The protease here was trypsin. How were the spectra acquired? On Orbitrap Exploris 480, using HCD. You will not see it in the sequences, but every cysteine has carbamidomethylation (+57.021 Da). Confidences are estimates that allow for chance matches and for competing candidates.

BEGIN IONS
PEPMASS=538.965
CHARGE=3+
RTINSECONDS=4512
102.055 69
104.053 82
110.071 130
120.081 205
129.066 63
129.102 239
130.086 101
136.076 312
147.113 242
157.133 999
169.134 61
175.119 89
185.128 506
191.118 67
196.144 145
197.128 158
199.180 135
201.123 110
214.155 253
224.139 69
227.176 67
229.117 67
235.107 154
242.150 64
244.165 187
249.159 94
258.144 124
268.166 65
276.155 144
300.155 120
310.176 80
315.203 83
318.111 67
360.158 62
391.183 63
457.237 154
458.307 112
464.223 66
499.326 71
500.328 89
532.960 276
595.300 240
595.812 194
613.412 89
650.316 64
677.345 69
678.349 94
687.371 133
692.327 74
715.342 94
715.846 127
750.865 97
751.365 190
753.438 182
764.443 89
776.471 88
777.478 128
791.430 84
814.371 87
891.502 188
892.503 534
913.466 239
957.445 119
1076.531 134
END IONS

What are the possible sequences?
QIAILYCGTHGLLR (0.99)

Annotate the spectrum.
immonium Y 136.076 | parent-H2O^3+ 532.960 | a2 214.155 | y8 913.466 | y7 753.438 | y8^2+ 457.237 | y9 1076.531 | y12^2+ 687.371 | immonium H 110.071 | y4 458.307 | y1 175.119 | b2-H2O 224.139 | b2 242.150

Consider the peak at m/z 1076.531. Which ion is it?
m/z 1076.531: y9, the last 9 residues (YCGTHGLLR), charge 1+.